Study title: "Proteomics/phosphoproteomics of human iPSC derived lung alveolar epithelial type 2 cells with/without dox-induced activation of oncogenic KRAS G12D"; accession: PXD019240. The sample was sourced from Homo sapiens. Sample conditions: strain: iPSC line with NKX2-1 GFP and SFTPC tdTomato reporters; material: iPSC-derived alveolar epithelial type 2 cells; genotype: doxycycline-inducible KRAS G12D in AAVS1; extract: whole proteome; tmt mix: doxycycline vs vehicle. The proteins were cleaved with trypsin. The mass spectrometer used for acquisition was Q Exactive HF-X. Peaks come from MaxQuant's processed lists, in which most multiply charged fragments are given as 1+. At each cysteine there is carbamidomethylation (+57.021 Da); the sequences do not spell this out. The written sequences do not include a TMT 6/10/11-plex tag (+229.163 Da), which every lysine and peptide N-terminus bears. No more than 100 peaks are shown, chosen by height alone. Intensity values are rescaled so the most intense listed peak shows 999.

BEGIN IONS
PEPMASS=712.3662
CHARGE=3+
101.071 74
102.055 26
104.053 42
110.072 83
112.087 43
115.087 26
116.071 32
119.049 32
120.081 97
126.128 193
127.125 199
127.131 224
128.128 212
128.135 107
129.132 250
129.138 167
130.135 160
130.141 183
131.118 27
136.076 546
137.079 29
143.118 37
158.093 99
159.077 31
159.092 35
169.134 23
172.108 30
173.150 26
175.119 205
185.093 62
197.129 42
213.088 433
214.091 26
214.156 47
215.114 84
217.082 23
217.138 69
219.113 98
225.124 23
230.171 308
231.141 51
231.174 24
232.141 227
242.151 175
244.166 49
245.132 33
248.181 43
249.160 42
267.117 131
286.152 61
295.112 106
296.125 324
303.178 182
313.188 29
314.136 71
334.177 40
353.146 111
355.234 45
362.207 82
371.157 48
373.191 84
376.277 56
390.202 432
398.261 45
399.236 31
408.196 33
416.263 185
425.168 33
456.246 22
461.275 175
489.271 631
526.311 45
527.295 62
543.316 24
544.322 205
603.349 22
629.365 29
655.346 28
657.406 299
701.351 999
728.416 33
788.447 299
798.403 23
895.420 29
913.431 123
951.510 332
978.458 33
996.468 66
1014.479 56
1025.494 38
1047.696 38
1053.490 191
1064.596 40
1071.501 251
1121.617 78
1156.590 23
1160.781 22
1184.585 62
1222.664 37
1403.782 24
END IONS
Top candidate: CVPDPDTGLYMLQLAGR (confident)
Modifications: only the fixed ones; Molecular formula: C90[13C]4H152N23[15N]O28S2; Precursor error: +0.6 ppm; Backbone bonds with an ion: 15 of 16; Precursor neutral mass: 2134.077 Da; Order not fixed by the main ion series: P3-D4
Labelled peaks: y_1 +R 175.119 | y_2 +G 232.141 | y_3 +A 303.178 | y_4 +L 416.263 | y_5 +Q 544.322 | y_6 +L 657.406 | y_7 +M 788.447 | y_8 +Y 951.510 | y_9 +L 1064.596 | y_10 +G 1121.617 | y_11 +T 1222.664 | b_1 +C 390.202 | b_2 +V 489.271 | b_4 +PD 701.351 | b_5 +P 798.403 | b_6 +D 913.431 | b_7 +T 1014.479 | b_8 +G 1071.501 | b_9 +L 1184.585 | y_1-17 158.093 | y_2-17 215.114 | y_3-17 286.152 | y_4-17 399.236 | y_5-17 527.295 | b_6-18 895.420 | b_7-18 996.468 | b_8-18 1053.490 | a_1 362.207 | a_2 461.275 | a_9 1156.590 | TG internal 159.077 | VP-28 internal 169.134 | PD-28 internal 185.093 | VP internal 197.129 | PD internal 213.088 | LQ-28 internal 214.156 | DT internal 217.082 | ML-28 internal 217.138 | LQ internal 242.151 | ML internal 245.132 | YM-28 internal 267.117 | YM internal 295.112 | PDT-18 internal 296.125 | QLA internal 313.188 | PDT internal 314.136 | GLY internal 334.177 | LQL internal 355.234 | PDTG internal 371.157 | MLQ internal 373.191 | LYM internal 408.196 | PDPD internal 425.168 | Q immonium 101.071 | M immonium 104.053 | R-17 immonium 112.087 | Y immonium 136.076 | tag ion 230.171 | reporter ion 126.128 | reporter ion 127.125 | reporter ion 127.131 | reporter ion 128.128 | reporter ion 128.135 | reporter ion 129.132 | reporter ion 129.138 | reporter ion 130.135 | reporter ion 130.141 | Y immonium 13C 137.079 | PD internal 13C 214.091 | tag ion 13C 231.174